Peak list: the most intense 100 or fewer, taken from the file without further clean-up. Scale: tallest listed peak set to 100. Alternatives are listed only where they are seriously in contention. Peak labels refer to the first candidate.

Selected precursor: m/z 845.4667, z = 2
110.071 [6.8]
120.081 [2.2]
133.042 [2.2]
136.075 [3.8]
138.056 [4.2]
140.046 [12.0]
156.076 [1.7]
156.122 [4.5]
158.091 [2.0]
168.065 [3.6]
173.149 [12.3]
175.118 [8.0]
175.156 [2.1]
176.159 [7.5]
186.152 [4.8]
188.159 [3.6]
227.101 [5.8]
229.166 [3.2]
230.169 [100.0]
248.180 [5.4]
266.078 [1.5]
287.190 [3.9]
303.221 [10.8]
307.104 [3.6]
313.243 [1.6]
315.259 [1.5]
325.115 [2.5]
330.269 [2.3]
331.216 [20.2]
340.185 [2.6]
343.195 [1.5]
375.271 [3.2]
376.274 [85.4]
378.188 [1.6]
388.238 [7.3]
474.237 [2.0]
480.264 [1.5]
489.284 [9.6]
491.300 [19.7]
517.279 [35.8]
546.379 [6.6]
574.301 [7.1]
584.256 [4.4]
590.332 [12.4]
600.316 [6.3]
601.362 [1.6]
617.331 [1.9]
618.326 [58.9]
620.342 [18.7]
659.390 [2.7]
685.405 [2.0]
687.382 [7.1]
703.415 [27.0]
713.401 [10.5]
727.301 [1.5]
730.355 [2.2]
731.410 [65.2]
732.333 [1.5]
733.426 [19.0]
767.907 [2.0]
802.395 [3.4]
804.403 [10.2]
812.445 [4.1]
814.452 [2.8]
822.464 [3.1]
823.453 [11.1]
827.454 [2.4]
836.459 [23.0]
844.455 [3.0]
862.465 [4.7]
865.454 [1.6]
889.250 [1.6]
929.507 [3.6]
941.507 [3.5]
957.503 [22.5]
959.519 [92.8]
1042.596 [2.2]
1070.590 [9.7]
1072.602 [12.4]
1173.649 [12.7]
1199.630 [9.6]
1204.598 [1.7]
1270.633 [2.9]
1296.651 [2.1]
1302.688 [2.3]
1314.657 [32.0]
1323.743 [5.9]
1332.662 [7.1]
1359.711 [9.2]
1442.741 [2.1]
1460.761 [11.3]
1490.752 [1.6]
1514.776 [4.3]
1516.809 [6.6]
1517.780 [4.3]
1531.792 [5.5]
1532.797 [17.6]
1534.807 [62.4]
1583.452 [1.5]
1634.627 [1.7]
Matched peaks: 227.101 (int. PE), 230.169 (cleaved tag), 303.221 (a1), 331.216 (b1), 340.185 (int. LPE), 376.274 (y1), 388.238 (b2), 480.264 (y6(2+)), 489.284 (a3), 491.300 (y2), 517.279 (b3), 584.256 (int. PEIED), 590.332 (a4), 600.316 (b4-H2O), 618.326 (b4), 620.342 (y3), 703.415 (a5), 713.401 (b5-H2O), 731.410 (b5), 733.426 (y4), 836.459 (p-H2O(2+)), 862.465 (y5), 929.507 (a7), 941.507 (y6-H2O), 957.503 (b7), 959.519 (y6), 1042.596 (a8), 1070.590 (b8), 1072.602 (y7), 1173.649 (y8), 1199.630 (b9), 1296.651 (b10-H2O), 1302.688 (y9), 1314.657 (b10), 1359.711 (y10)
Leading candidate: [TMT6plex]-TGETLPEIEDK[TMT6plex]
Confidence in the match: 0.99
PTMs: a TMT 6/10/11-plex tag on the N-terminus and a TMT 6/10/11-plex tag on K11
Calculated monoisotopic mass: 1688.9238 Da
Precursor error: -2.9 ppm
Share of listed intensity explained: 70%
Bond coverage: 10 of 10
Taxon: Nematostella vectensis
Neutral mass: 1688.919 Da
Stretches of unproven order: none

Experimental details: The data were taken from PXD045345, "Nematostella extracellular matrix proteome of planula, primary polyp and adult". Biological source: Nematostella vectensis. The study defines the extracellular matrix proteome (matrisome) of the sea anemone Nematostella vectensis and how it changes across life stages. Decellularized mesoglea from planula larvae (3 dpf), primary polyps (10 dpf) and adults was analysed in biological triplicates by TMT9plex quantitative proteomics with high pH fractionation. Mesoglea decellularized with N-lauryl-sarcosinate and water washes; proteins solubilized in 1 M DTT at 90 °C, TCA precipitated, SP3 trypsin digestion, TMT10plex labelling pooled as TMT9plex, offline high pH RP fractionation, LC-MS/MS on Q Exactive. Sample details: material: decellularized mesoglea (extracellular matrix). For digestion, trypsin was used. Mass spectrometer used: Q Exactive.